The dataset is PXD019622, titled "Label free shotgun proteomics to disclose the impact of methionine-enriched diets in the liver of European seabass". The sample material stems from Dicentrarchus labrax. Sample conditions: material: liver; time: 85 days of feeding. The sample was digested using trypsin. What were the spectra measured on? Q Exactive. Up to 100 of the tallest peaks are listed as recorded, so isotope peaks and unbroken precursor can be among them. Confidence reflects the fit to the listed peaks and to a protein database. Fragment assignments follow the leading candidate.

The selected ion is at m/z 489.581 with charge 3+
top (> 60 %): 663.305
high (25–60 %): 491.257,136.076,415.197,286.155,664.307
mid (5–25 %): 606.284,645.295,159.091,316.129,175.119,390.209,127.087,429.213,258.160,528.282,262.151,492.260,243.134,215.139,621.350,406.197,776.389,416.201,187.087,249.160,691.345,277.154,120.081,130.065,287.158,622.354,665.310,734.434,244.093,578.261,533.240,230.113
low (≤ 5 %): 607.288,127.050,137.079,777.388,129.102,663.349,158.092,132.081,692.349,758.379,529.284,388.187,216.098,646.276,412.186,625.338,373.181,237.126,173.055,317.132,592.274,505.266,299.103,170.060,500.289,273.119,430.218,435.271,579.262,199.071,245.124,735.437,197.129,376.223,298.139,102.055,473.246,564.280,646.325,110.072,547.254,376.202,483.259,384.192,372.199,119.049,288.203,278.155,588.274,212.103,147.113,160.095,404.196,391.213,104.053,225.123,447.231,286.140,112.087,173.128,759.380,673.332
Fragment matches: 175.119 y1 | 262.151 y2 | 390.209 y3 | 491.257 y4 | 606.284 y5 | 663.305 y6 | 776.389 y7 | 286.155 b2 | 415.197 b3 | 528.282 b4 | 691.345 b5 | 158.092 y1-17 | 245.124 y2-17 | 372.199 y3-18 | 373.181 y3-17 | 473.246 y4-18 | 237.126 y4-18(2+) | 588.274 y5-18 | 645.295 y6-18 | 646.276 y6-17 | 758.379 y7-18 | 673.332 b5-18 | 258.160 a2 | 500.289 a4 | 663.349 a5 | 173.055 internal GD | 212.103 internal TQ-18 | 215.139 internal EL-28 | 216.098 internal QS | 225.123 internal EL-18 | 230.113 internal TQ | 243.134 internal EL | 249.160 internal LY-28 | 277.154 internal LY | 286.140 internal IGD | 316.129 internal WE | 388.187 internal ELY-18 | 406.197 internal ELY | 429.213 internal WEL | 592.274 internal WELY | 102.055 Imm-E | 112.087 Imm-R-17 | 136.076 Imm-Y | 159.091 Imm-W | 137.079 Imm-Y M+1 | 160.095 Imm-W M+1 | 278.155 internal LY M+1 | 287.158 b2 M+1 | 317.132 internal WE M+1 | 391.213 y3 M+1 | 416.201 b3 M+1 | 430.218 internal WEL M+1 | 492.260 y4 M+1 | 529.284 b4 M+1 | 607.288 y5 M+1 | 664.307 y6 M+1 | 665.310 y6 M+2 | 692.349 b5 M+1 | 759.380 y7-18 M+1 | 777.388 y7 M+1
Proposed sequence: VWELYIGDTQSR [0.99]
Mods: none
Theoretical neutral mass: 1465.7201 Da
Order not shown by the fragments: V1-W2